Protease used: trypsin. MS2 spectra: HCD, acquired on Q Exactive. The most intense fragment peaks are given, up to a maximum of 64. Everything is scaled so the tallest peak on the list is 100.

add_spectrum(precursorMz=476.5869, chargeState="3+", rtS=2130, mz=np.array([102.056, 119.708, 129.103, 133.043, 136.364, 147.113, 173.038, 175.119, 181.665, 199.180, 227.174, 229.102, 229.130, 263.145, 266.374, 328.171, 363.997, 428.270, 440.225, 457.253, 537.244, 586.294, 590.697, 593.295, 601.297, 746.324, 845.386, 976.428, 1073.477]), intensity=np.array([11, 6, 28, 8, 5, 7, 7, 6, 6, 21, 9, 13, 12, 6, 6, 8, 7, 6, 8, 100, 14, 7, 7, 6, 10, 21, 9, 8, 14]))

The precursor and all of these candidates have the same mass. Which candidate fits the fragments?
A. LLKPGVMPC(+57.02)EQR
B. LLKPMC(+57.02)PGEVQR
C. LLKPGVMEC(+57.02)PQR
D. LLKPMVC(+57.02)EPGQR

Candidate D. Matched ions (b and y): 6 for A, 7 for B, 6 for C and 11 for D.

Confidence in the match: confident, 99%
Fragment ions:
mz,ion
457.253,y4
199.180,a2
746.324,y6
1073.477,y9
537.244,y9++
229.102,internal PM
229.130,y4++
102.056,E immonium
601.297,y10++
227.174,b2
845.386,y7
976.428,y8
440.225,y4-NH3
328.171,internal PMV
133.043,C(cam) immonium
586.294,y5
175.119,y1